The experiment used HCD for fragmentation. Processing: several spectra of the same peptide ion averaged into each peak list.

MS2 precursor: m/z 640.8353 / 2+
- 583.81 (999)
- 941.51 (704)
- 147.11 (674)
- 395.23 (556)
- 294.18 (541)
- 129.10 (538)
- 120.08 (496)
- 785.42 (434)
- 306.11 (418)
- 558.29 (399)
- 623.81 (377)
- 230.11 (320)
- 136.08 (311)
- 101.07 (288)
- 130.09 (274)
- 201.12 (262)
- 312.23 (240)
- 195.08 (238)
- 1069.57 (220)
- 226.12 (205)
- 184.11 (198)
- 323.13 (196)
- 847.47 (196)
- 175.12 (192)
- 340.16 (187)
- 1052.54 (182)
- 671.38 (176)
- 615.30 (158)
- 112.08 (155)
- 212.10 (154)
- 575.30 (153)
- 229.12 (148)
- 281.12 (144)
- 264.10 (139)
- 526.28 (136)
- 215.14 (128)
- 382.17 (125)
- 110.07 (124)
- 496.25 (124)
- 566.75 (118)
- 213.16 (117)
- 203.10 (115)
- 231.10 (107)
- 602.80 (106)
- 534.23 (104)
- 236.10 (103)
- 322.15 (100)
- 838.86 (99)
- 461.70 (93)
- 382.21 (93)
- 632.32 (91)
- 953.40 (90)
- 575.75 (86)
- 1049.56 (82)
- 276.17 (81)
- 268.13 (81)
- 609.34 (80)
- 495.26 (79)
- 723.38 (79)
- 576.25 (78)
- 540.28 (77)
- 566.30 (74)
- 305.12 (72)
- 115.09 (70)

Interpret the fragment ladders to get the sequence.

Converting the precursor at m/z 640.8353 (2+) to neutral mass gives 1279.656 Da.

From the C-terminus, the y series, with water plus one proton (19.018) as its origin:
y1 147.11: +128.09 = K
y2 294.18: +147.07 = F
y3 395.23: +101.05 = T
y4 558.29: +163.06 = Y
y5 671.38: +113.09 = L/I
y6 785.42: +114.04 = N
y? 941.51: +156.09 = a gap consistent with R, or G + V
y? 1069.57: +128.06 = Q
Mass difference, last y ion to MH+: 211.09 = a gap consistent with N + P

Reading the b ions from the N-terminus, with a proton (1.007) as the start:
b2 212.10: +211.09 = a gap consistent with N + P
b3 340.16: +128.06 = Q
b? 496.25: +156.09 = a gap consistent with R, or G + V
b? 723.38: +227.13 = a gap consistent with A + R, or L/I + N, or Q + V

Together the steps give <gap 211.09>Q<gap 156.09>NLYTFK, with each open stretch written as its mass. Mass does not tell L from I, so L stands for either.

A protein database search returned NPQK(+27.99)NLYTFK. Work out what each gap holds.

The gap of 211.09 is NP, calculated 211.096.
The gap of 156.09 is K(+27.99), calculated 156.090.
The peptide's calculated mass is 1279.656 Da.

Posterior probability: 99%
Fragment matches:
y9(2+) 583.81
y7 941.51
y1 147.11
y3 395.23
y2 294.18
y1-H2O 129.10
immonium F 120.08
y6 785.42
y4 558.29
immonium Y 136.08
immonium Q 101.07
y1-NH3 130.09
b2-NH3 195.08
y8 1069.57
internal PQ 226.12
a2 184.11
b3-NH3 323.13
b3 340.16
y8-NH3 1052.54
y5 671.38
b2 212.10
y9-NH3(2+) 575.30
y8-H2O(2+) 526.28
b4 496.25
b3-H2O 322.15
internal PQK(+27.99) 382.21
prec-NH3(2+) 632.32
y2-H2O 276.17
internal PQK(+27.99)NL 609.34
b6 723.38
y4-H2O 540.28